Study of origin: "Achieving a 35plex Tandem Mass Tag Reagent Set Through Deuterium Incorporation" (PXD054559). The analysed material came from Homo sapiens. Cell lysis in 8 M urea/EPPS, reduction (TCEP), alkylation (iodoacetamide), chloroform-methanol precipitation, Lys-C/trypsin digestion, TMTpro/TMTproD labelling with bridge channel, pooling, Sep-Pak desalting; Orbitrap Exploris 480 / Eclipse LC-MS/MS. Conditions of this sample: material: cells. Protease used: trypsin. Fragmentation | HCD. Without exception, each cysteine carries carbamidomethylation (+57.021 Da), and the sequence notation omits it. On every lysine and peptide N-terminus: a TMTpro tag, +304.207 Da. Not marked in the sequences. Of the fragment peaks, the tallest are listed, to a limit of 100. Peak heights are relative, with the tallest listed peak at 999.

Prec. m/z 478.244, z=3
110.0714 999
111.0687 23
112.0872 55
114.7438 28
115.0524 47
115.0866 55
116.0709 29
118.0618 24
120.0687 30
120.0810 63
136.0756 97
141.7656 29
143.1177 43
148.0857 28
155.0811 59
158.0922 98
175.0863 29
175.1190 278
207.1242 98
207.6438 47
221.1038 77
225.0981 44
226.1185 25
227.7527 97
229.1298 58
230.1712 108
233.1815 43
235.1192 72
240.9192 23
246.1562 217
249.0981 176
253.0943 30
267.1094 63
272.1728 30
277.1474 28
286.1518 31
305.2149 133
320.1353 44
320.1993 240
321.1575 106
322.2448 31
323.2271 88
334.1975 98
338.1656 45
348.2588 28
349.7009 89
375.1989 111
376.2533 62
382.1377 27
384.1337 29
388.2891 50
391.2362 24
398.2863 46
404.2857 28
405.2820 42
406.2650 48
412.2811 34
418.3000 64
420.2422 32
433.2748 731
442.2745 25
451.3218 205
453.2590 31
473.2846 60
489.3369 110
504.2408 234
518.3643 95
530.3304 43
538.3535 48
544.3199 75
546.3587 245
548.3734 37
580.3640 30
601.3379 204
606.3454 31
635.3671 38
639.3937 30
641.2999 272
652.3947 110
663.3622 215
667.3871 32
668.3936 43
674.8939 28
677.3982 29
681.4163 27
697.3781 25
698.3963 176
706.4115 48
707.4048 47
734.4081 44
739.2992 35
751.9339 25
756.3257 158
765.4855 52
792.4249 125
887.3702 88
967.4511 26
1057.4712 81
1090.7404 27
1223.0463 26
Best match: AGIMDHEEAR
Estimated probability: 99%
PTMs: only the fixed ones
Monoisotopic mass: 1431.7101 Da
Matched intensity: 53%
From protein: Small ribosomal subunit protein uS8 (RPS15A, P62244)
Measured neutral mass: 1431.710 Da
Residues the ladder does not order: none
Peak annotations: imm(H) at 110.0714, imm(R-17) at 112.0872, y1-17 at 158.0922, y1 at 175.1190, internal DH-28 at 225.0981, y2-17 at 229.1298, y2 at 246.1562, internal HE-18 at 249.0981, internal DH at 253.0943, internal HE at 267.1094, cleaved tag at 305.2149, y5^2 at 321.1575, a1 at 348.2588, y3 at 375.1989, b1 at 376.2533, internal DHE at 382.1377, internal MDH at 384.1337, a2 at 405.2820, b2 at 433.2748, y4 at 504.2408, a3 at 518.3643, b3 at 546.3587, y5 at 641.2999, b4 at 677.3982, y6-17 at 739.2992, y6 at 756.3257, b5 at 792.4249, y7 at 887.3702, y9 at 1057.4712